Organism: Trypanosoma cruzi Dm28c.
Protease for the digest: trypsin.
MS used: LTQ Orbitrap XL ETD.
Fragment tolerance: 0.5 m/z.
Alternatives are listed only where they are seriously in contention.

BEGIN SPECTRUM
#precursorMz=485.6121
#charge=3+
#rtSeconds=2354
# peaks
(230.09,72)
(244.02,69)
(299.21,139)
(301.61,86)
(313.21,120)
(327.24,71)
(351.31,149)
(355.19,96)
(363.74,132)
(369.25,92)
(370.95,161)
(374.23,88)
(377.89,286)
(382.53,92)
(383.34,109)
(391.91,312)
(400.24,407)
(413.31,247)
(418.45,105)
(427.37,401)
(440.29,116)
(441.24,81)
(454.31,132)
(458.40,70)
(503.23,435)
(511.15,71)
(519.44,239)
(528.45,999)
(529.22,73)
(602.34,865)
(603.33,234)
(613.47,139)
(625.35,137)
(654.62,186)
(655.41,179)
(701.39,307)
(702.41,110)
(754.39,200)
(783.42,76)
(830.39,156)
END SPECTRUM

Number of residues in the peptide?
13 amino acid residues.

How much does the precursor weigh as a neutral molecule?
1453.814 Da = 3 × (m/z − 1.00728).

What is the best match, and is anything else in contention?
TKGLPQEVVEQVK
Confidence in the match: high

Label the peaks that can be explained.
{"230.09": "b(2)", "313.21": "b(6)++", "351.31": "y(6)++", "374.23": "y(3)", "377.89": "b(7)++", "400.24": "b(4)", "418.45": "b(8)-H2O++", "427.37": "b(8)++", "503.23": "y(4)", "519.44": "y(9)-H2O++", "528.45": "y(9)++", "602.34": "y(5)", "603.33": "y(5) isotope", "613.47": "y(11)++", "625.35": "b(6)", "701.39": "y(6)", "702.41": "y(6) isotope", "754.39": "b(7)", "830.39": "y(7)"}

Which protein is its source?
pyruvate, phosphate dikinase (TCDM_00696, V5BBD4), residues 59 to 71.

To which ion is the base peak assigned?
The peak at m/z 528.45 is assigned to y(9)++, which represents the last 9 residues (PQEVVEQVK), charge 2+.

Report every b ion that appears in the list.
b2, b4, b6, b7 and b8.